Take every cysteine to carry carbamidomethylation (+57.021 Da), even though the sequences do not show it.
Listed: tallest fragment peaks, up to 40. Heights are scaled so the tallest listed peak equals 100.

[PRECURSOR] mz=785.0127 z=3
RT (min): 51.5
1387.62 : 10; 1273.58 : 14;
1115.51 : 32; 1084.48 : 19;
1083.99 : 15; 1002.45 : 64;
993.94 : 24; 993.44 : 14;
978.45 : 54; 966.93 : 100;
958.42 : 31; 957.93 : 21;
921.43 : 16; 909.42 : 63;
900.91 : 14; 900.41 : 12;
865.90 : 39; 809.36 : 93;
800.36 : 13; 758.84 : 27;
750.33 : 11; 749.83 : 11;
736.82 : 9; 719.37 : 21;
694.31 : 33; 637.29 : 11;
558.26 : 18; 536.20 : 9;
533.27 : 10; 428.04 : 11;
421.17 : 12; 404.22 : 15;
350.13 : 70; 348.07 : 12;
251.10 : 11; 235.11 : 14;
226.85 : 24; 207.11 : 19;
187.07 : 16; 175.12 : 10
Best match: ADYADSLTENGTHGSDSVESAAR
Certainty: 0.99
PTMs: none
Elemental formula: C94H145N29O42
Theoretical neutral mass: 2352.0102 Da
Cleavages seen: 16 of 22
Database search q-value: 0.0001
Protein's organism: Escherichia coli
Order not fixed by the main ion series: A1-D2, G11-T12, S15-D16, S17-V18, S20-A22
Ions assigned:
y1 175.12
y4 404.22
y5 533.27
y7 719.37
y9 921.43
y10 978.45
y11 1115.51
y11(2+) 558.26
y13 1273.58
y13(2+) 637.29
y14 1387.62
y14(2+) 694.31
y15(2+) 758.84
y16(2+) 809.36
y17(2+) 865.90
y18(2+) 909.42
y19(2+) 966.93
y20(2+) 1002.45
b2 187.07
b3 350.13
b4 421.17
b5 536.20
y15-H2O(2+) 749.83
y16-H2O(2+) 800.36
y18-H2O(2+) 900.41
y18-NH3(2+) 900.91
y19-H2O(2+) 957.93
y19-NH3(2+) 958.42
y20-H2O(2+) 993.44
y20-NH3(2+) 993.94
YA-CO internal 207.11
YA internal 235.11
y15-H2O(2+)+i 750.33

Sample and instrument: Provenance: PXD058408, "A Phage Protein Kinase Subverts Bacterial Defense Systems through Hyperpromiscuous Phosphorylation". The sample was prepared from Escherichia coli. Sample details: material: cells. The enzyme used for digestion was trypsin. Fragmentation | HCD.